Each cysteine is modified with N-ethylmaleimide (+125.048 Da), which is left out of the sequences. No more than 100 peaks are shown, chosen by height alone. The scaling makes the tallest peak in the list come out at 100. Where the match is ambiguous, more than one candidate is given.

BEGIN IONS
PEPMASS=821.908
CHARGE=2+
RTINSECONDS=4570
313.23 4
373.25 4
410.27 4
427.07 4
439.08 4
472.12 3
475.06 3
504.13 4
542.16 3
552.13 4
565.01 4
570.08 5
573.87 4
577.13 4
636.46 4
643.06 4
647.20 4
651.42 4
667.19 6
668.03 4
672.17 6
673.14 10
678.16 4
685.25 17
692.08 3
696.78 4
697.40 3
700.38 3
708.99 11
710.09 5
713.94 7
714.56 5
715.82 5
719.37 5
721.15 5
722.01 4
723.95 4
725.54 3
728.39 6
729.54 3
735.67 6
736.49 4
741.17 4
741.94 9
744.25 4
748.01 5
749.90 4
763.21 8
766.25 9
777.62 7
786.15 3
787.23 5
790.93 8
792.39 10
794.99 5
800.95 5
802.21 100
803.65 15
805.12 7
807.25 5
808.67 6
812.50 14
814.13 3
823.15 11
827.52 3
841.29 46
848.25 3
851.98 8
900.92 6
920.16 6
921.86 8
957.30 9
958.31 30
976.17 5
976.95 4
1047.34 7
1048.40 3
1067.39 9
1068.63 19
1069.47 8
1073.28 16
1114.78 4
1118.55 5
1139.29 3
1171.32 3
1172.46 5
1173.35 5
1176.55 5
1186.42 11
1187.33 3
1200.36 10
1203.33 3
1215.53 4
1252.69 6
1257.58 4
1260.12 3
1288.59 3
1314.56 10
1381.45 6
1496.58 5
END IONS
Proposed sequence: GSALGALN(deam)GVPQWEDK
Estimated confidence: 99%
Competing matches: none in contention
Backbone bonds with an ion: 8 of 15 | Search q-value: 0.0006 | Neutral mass: 1641.801 Da | Order not shown by the fragments: G1-L4, G5-A6, G9-V10, P11-Q12, W13-E14
Fragment assignments: b6-H2O 439.08, a7 542.16, b7-H2O 552.13, y4 577.13, b8-H2O 667.19, b8 685.25, y6 802.21, b10 841.29, y8 958.31, y9 1073.28, y10 1186.42, y10 M+1 1187.33, y12 1314.56, b14 1381.45, b15 1496.58

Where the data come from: The proteins had been digested by trypsin. Acquisition: CID on Orbitrap Fusion Lumos. Fragments were measured at unit resolution, so match them within 0.5 m/z.